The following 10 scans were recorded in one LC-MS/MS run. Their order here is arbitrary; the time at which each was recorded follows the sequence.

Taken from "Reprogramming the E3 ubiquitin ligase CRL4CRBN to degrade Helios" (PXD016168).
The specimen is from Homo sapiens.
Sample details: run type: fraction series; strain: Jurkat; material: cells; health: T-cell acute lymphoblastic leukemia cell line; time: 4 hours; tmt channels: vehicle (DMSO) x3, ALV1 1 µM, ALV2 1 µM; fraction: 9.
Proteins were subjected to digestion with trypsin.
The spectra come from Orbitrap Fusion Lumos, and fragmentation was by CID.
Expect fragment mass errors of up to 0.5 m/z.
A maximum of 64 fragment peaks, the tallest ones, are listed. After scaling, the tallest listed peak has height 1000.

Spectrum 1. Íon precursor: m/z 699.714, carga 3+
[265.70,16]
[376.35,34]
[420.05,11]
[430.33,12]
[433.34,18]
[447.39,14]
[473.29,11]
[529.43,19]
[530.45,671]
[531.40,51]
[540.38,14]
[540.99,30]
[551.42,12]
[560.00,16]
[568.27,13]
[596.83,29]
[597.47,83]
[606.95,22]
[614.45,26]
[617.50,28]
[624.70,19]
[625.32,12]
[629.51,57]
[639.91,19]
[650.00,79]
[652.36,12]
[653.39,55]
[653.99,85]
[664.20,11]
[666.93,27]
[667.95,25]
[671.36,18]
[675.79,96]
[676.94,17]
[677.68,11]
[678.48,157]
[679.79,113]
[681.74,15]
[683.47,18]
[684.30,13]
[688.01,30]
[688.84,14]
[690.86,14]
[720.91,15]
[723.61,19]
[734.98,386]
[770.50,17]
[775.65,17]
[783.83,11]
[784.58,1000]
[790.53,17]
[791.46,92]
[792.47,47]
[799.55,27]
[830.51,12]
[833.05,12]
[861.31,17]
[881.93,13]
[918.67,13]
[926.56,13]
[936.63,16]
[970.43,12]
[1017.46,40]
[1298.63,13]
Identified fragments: 376.35 -> y1 | 530.45 -> y3 | 629.51 -> y4 | 799.55 -> y6 | 540.99 -> y9++ | 1017.46 -> b7 | 614.45 -> b9++ | 650.00 -> b10++ | 678.48 -> b11++ | 734.98 -> b12++
Top hit: [TMT6plex]-EGDEDNQPLAGLVPGK[TMT6plex] (confidence 99%)
Eluted at 116.8 min

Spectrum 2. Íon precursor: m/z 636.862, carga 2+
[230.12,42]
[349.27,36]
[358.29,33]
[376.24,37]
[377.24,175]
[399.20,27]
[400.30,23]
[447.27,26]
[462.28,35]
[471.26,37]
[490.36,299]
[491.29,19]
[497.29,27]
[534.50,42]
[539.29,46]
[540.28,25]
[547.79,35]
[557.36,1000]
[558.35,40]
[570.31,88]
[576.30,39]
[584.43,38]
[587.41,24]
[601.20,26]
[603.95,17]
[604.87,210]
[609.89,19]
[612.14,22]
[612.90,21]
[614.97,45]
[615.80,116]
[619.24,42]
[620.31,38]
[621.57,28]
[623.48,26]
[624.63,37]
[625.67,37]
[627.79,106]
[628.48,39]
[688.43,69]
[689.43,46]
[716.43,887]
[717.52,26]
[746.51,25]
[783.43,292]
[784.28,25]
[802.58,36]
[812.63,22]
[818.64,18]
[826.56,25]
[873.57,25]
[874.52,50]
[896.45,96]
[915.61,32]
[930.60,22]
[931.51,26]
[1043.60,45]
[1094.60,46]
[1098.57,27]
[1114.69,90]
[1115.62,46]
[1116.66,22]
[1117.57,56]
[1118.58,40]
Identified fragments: 557.36 -> y5 | 783.43 -> y7 | 896.45 -> y8 | 377.24 -> b1 | 490.36 -> b2 | 587.41 -> b3 | 716.43 -> b4 | 1098.57 -> b8 | 539.29 -> y5-H2O | 570.31 -> b3-NH3 | 349.27 -> a1 | 462.28 -> a2 | 688.43 -> a4 | 627.79 -> precursor-H2O++ | 491.29 -> b2 iso1 | 558.35 -> y5 iso1 | 717.52 -> b4 iso1 | 784.28 -> y7 iso1
Top hit: [TMT6plex]-FLPEPPSTR (confidence 98%)
Eluted at 77.3 min

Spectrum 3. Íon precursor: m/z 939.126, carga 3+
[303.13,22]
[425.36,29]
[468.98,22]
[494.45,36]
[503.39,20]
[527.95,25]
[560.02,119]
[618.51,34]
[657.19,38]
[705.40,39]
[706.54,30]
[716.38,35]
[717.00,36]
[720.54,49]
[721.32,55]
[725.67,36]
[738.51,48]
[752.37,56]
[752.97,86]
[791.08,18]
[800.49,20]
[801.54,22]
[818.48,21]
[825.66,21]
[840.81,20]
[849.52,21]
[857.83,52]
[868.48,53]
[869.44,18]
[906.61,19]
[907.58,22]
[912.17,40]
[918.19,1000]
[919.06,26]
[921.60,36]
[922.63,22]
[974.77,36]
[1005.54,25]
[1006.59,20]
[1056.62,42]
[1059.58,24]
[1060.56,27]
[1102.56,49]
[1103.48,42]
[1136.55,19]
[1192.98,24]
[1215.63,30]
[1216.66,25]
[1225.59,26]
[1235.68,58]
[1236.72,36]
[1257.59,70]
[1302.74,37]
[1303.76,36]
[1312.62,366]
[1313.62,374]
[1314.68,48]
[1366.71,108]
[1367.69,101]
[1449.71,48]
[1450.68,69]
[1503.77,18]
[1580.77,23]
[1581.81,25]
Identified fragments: 303.13 -> y2 | 705.40 -> y6 | 868.48 -> y7 | 1102.56 -> y9 | 1215.63 -> y10 | 1312.62 -> y11 | 1449.71 -> y12 | 1580.77 -> y13 | 721.32 -> b5 | 849.52 -> b6 | 1136.55 -> b9 | 1235.68 -> b10 | 1366.71 -> b11 | 1503.77 -> b12 | 752.37 -> b12++ | 716.38 -> y12-H2O++ | 1005.54 -> b8-H2O | 869.44 -> y7 iso1 | 1006.59 -> b8-H2O iso1 | 1103.48 -> y9 iso1 | 1216.66 -> y10 iso1 | 1236.72 -> b10 iso1 | 1313.62 -> y11 iso1 | 1367.69 -> b11 iso1 | 1581.81 -> y13 iso1
Top hit: [TMT6plex]-SAM[Oxidation]SVQSSLVMHPIYAYGSEEQR (confidence 99%)
Eluted at 98.0 min

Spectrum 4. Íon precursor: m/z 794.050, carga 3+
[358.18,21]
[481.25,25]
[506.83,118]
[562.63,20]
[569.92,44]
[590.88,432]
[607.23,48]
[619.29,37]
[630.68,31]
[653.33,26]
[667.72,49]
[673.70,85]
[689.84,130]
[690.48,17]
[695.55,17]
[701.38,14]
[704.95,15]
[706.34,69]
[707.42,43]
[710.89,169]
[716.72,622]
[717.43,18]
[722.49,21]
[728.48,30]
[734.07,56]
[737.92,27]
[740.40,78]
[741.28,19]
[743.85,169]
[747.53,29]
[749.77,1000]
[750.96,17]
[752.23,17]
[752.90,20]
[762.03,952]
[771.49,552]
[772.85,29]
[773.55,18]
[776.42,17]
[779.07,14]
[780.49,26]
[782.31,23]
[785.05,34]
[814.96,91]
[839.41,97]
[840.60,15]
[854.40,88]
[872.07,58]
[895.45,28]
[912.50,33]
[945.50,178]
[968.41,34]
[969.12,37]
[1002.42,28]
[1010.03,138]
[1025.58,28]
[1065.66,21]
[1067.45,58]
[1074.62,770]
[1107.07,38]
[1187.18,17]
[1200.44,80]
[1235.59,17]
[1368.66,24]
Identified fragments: 839.41 -> y7 | 1200.44 -> y10 | 1368.66 -> y12 | 506.83 -> b7++ | 590.88 -> b9++ | 689.84 -> b11++ | 771.49 -> b12++ | 814.96 -> b13++ | 872.07 -> b14++ | 945.50 -> b15++ | 1010.03 -> b16++ | 1074.62 -> b17++ | 1065.66 -> b17-H2O++ | 840.60 -> y7 iso1
Top hit: [TMT6plex]-FAPPVDRPAPTYSNM[Oxidation]EEVD (confidence 99%)
Eluted at 86.1 min

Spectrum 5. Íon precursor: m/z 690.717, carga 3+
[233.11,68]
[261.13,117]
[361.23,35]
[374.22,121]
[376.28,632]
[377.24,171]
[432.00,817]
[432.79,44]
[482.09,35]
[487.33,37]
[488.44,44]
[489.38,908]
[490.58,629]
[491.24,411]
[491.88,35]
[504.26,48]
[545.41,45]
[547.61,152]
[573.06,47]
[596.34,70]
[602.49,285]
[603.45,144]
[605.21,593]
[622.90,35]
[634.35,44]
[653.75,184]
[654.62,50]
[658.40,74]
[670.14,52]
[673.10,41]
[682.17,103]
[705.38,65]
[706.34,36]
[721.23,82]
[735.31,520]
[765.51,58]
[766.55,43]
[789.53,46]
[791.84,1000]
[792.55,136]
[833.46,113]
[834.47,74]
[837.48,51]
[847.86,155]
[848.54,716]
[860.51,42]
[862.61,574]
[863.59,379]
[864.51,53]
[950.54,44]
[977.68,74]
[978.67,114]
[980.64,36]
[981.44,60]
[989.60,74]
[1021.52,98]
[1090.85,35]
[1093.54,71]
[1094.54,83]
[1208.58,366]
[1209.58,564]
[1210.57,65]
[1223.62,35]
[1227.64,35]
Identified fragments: 376.28 -> y1 | 489.38 -> y2 | 602.49 -> y3 | 765.51 -> y4 | 862.61 -> y5 | 432.00 -> y5++ | 977.68 -> y6 | 634.35 -> b3 | 705.38 -> b4 | 833.46 -> b5 | 491.24 -> b6++ | 1093.54 -> b7 | 547.61 -> b7++ | 1208.58 -> b8 | 605.21 -> b8++ | 653.75 -> b9++ | 735.31 -> b10++ | 791.84 -> b11++ | 847.86 -> b12++ or y12++ | 603.45 -> y3 iso1 | 706.34 -> b4 iso1 | 834.47 -> b5 iso1 | 863.59 -> y5 iso1
Top hit: [TMT6plex]-FEQAQM[Oxidation]LDPYLIK[TMT6plex] (confidence 99%)
Eluted at 162.8 min

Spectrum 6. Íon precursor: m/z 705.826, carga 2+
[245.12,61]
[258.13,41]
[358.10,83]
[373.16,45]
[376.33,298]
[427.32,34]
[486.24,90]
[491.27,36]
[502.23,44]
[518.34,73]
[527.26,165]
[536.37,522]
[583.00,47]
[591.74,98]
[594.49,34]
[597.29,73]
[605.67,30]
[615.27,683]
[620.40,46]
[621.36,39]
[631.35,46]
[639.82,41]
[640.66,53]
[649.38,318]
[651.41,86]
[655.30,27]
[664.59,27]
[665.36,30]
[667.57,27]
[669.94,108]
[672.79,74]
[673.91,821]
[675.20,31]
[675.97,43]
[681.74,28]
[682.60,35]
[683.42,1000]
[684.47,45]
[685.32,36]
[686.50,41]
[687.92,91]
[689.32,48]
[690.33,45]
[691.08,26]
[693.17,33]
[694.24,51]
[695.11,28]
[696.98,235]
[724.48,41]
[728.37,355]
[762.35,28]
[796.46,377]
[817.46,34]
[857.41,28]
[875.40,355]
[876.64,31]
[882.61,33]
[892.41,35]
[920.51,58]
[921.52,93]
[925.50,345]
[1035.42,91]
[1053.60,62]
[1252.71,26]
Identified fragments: 376.33 -> y1 | 536.37 -> y2 | 683.42 -> y3 | 796.46 -> y4 | 925.50 -> y5 | 1053.60 -> y6 | 527.26 -> y6++ | 591.74 -> y7++ | 649.38 -> y8++ | 358.10 -> b3 | 486.24 -> b4 | 615.27 -> b5 | 728.37 -> b6 | 875.40 -> b7 | 1035.42 -> b8 | 665.36 -> y3-H2O | 597.29 -> b5-H2O | 857.41 -> b7-H2O | 696.98 -> precursor-H2O++ | 684.47 -> y3 iso1
Top hit: [Acetyl]-ADEQEIM[Oxidation]C[Carbamidomethyl]K[TMT6plex] (confidence 99%)
Eluted at 32.5 min

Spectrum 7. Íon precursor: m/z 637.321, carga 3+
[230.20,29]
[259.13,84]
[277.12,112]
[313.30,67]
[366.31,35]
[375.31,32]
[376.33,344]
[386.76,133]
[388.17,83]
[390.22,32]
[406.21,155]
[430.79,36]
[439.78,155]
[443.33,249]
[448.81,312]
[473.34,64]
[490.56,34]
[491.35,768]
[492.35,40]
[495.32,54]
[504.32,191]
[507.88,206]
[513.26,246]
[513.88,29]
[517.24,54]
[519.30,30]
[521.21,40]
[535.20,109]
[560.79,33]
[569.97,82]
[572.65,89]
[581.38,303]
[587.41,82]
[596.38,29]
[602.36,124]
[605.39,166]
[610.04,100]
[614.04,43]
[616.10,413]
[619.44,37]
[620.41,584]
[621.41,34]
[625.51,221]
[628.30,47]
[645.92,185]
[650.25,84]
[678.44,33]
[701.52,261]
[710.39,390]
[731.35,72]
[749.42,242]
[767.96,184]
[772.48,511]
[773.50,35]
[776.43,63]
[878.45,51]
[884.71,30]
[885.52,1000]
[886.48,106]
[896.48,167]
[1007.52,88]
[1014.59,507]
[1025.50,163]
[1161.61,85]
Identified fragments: 376.33 -> y1 | 491.35 -> y2 | 620.41 -> y3 | 749.42 -> y4 | 375.31 -> y4++ | 896.48 -> y5 | 448.81 -> y5++ | 1025.50 -> y6 | 513.26 -> y6++ | 569.97 -> y7++ | 605.39 -> y8++ | 776.43 -> y11++ | 587.41 -> b3 | 772.48 -> b5 | 386.76 -> b5++ | 885.52 -> b6 | 443.33 -> b6++ | 1014.59 -> b7 | 507.88 -> b7++ | 1161.61 -> b8 | 581.38 -> b8++ | 645.92 -> b9++ | 710.39 -> b10++ | 473.34 -> y2-H2O | 602.36 -> y3-H2O | 731.35 -> y4-H2O | 878.45 -> y5-H2O | 1007.52 -> y6-H2O | 504.32 -> y6-H2O++ | 560.79 -> y7-H2O++ | 596.38 -> y8-H2O++ | 701.52 -> b4 or b10-H2O++ | 492.35 -> y2 iso1 | 621.41 -> y3 iso1 | 773.50 -> b5 iso1 | 886.48 -> b6 iso1
Top hit: [TMT6plex]-EDINAIEM[Oxidation]EEDK[TMT6plex] (confidence 99%)
Eluted at 64.2 min

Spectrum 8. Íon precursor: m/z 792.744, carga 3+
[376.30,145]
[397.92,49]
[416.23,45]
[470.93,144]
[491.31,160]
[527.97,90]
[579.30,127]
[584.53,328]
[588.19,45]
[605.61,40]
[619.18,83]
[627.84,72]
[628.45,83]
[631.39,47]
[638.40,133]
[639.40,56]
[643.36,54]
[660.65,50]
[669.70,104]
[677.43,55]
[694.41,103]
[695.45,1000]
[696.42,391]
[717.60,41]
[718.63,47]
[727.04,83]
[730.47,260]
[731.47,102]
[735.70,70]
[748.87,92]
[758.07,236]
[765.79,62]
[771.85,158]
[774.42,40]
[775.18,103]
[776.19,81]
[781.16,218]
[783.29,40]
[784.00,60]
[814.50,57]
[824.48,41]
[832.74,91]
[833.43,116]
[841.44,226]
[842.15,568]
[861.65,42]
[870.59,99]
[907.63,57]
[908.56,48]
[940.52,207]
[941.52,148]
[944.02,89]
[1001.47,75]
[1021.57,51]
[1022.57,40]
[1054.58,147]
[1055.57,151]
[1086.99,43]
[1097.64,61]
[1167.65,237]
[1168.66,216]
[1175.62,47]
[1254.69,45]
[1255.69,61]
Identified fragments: 376.30 -> y1 | 491.31 -> y2 | 638.40 -> y3 | 695.45 -> y4 | 397.92 -> y5++ | 907.63 -> y6 | 1021.57 -> y7 | 605.61 -> y9++ | 842.15 -> y13++ | 579.30 -> b3 | 694.41 -> b4 | 841.44 -> b5 | 940.52 -> b6 | 470.93 -> b6++ | 1054.58 -> b7 | 527.97 -> b7++ | 1167.65 -> b8 | 584.53 -> b8++ | 1254.69 -> b9 | 627.84 -> b9++ | 677.43 -> y4-H2O | 639.40 -> y3 iso1 | 696.42 -> y4 iso1 | 941.52 -> b6 iso1 | 1022.57 -> y7 iso1 | 1168.66 -> b8 iso1
Top hit: [TMT6plex]-DYADFVNLSTNLVGM[Oxidation]DK[TMT6plex] (confidence 99%)
Eluted at 187.1 min

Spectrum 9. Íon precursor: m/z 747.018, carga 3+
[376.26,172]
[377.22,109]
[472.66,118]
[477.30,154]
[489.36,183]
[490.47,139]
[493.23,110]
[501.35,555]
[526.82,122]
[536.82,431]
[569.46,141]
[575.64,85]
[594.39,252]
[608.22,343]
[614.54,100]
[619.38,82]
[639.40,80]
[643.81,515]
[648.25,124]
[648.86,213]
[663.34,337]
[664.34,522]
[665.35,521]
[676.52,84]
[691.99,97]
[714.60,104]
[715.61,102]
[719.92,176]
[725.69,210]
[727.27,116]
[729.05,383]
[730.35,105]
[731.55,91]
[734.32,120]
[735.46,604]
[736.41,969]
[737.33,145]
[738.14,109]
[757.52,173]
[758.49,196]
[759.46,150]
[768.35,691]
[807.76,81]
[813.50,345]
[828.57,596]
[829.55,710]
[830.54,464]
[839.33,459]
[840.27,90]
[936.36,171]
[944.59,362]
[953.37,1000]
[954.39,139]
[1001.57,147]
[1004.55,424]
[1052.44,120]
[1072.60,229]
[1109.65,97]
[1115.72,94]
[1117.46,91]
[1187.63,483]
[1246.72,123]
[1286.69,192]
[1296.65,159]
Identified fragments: 493.23 -> y4 | 608.22 -> y5 | 768.35 -> y6 | 839.33 -> y7 | 953.37 -> y8 | 477.30 -> y8++ | 1052.44 -> y9 | 526.82 -> y9++ | 648.25 -> y12++ | 569.46 -> b3 | 813.50 -> b5 | 944.59 -> b6 | 1001.57 -> b7 | 1072.60 -> b8 | 1187.63 -> b9 | 594.39 -> b9++ | 1286.69 -> b10 | 643.81 -> b10++ | 736.41 -> b12++ | 1004.55 -> b16++ | 936.36 -> y8-NH3 | 639.40 -> y12-H2O++ | 691.99 -> b11-H2O++ | 840.27 -> y7 iso1 | 954.39 -> y8 iso1
Top hit: [TMT6plex]-ILLDEMGADVNAC[Carbamidomethyl]DNM[Oxidation]GR (confidence 99%)
Eluted at 131.4 min

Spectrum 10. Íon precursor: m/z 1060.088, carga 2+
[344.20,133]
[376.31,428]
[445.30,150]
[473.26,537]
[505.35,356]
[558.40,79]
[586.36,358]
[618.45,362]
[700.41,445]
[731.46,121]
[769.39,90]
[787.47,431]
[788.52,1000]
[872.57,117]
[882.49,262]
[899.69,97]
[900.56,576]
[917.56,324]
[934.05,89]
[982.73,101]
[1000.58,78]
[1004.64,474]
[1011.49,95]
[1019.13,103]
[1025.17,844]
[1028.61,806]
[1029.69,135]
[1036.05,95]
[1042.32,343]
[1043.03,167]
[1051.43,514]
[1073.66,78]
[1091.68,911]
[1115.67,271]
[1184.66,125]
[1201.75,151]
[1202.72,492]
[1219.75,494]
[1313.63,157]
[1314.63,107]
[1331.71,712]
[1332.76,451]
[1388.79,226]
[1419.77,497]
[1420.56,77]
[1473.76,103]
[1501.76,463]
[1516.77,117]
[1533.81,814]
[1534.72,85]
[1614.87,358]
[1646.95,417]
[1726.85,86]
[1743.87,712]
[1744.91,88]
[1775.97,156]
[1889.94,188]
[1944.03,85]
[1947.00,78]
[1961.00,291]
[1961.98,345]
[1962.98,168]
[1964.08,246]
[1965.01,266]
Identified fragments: 376.31 -> y1 | 505.35 -> y2 | 618.45 -> y3 | 731.46 -> y4 | 788.52 -> y5 | 917.56 -> y6 | 1004.64 -> y7 | 1091.68 -> y8 | 1219.75 -> y9 | 1332.76 -> y10 | 1419.77 -> y11 | 1533.81 -> y12 | 1646.95 -> y13 | 1775.97 -> y14 | 344.20 -> b1 | 473.26 -> b2 | 586.36 -> b3 | 700.41 -> b4 | 787.47 -> b5 | 900.56 -> b6 | 1028.61 -> b7 | 1115.67 -> b8 | 1202.72 -> b9 | 1331.71 -> b10 | 1388.79 -> b11 | 1501.76 -> b12 | 1614.87 -> b13 | 1743.87 -> b14 | 1073.66 -> y8-H2O | 1201.75 -> y9-H2O | 1516.77 -> y12-NH3 | 769.39 -> b5-H2O | 882.49 -> b6-H2O | 1011.49 -> b7-NH3 | 1184.66 -> b9-H2O | 1313.63 -> b10-H2O | 1726.85 -> b14-NH3 | 445.30 -> a2 | 558.40 -> a3 | 872.57 -> a6 | 1000.58 -> a7 | 1473.76 -> a12 | 1051.43 -> precursor-H2O++ | 1029.69 -> b7 iso1 | 1534.72 -> y12 iso1 | 1744.91 -> b14 iso1
Top hit: [TMT6plex]-NEINSLQSSEGLLEK[TMT6plex] (confidence 99%)
Eluted at 119.1 min